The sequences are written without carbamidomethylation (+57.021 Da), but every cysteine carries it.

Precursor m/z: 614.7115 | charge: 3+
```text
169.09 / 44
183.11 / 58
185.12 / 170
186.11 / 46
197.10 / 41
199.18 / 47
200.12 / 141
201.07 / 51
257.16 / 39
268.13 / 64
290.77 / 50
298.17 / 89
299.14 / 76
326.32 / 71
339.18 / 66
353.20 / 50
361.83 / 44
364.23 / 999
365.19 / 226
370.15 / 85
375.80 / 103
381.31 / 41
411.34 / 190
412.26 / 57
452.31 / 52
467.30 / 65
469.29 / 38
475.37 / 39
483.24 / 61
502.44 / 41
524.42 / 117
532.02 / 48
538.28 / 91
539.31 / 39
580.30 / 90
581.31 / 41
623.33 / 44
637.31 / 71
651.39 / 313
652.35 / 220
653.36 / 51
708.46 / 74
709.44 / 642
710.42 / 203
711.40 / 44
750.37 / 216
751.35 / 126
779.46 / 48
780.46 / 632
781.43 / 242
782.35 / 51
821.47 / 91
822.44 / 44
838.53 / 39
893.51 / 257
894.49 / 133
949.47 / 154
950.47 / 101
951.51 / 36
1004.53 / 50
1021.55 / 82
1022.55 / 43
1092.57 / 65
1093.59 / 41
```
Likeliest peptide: LPAVAQAVAQLAGQLLIR(+10.01)
Confidence: confident, 99%
Modifications: a heavy SILAC label on R18
Precursor error: +0.0 ppm
From protein: Transferrin receptor protein 2 (TFR2, Q9UP52)
Protein's organism: Homo sapiens
Order taken from the database: L1-V4
Peak labels:
```text
169.09 / 44 n/a
183.11 / 58 a2
185.12 / 170 y1
186.11 / 46 n/a
197.10 / 41 n/a
199.18 / 47 n/a
200.12 / 141 n/a
201.07 / 51 n/a
257.16 / 39 n/a
268.13 / 64 n/a
290.77 / 50 n/a
298.17 / 89 y2
299.14 / 76 n/a
326.32 / 71 n/a
339.18 / 66 n/a
353.20 / 50 a4
361.83 / 44 n/a
364.23 / 999 b4-NH3
365.19 / 226 b4-NH3 13C
370.15 / 85 n/a
375.80 / 103 b8++
381.31 / 41 b4
411.34 / 190 y3 or b9++
412.26 / 57 n/a
452.31 / 52 b5
467.30 / 65 n/a
469.29 / 38 n/a
475.37 / 39 b10++
483.24 / 61 n/a
502.44 / 41 n/a
524.42 / 117 y4
532.02 / 48 n/a
538.28 / 91 y10-NH3++ or y10-H2O++
539.31 / 39 n/a
580.30 / 90 b6
581.31 / 41 b6 13C
623.33 / 44 n/a
637.31 / 71 n/a
651.39 / 313 b7
652.35 / 220 y5
653.36 / 51 y5 13C
708.46 / 74 n/a
709.44 / 642 y6
710.42 / 203 y6 13C
711.40 / 44 n/a
750.37 / 216 b8
751.35 / 126 b8 13C
779.46 / 48 n/a
780.46 / 632 y7
781.43 / 242 y7 13C
782.35 / 51 n/a
821.47 / 91 b9
822.44 / 44 b9 13C
838.53 / 39 n/a
893.51 / 257 y8
894.49 / 133 y8 13C
949.47 / 154 b10
950.47 / 101 b10 13C
951.51 / 36 n/a
1004.53 / 50 y9-NH3
1021.55 / 82 y9
1022.55 / 43 y9 13C
1092.57 / 65 y10
1093.59 / 41 y10 13C
```

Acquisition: Derived from Homo sapiens. Spectra were acquired on Orbitrap Fusion. Fragment m/z values are accurate only to about 0.5.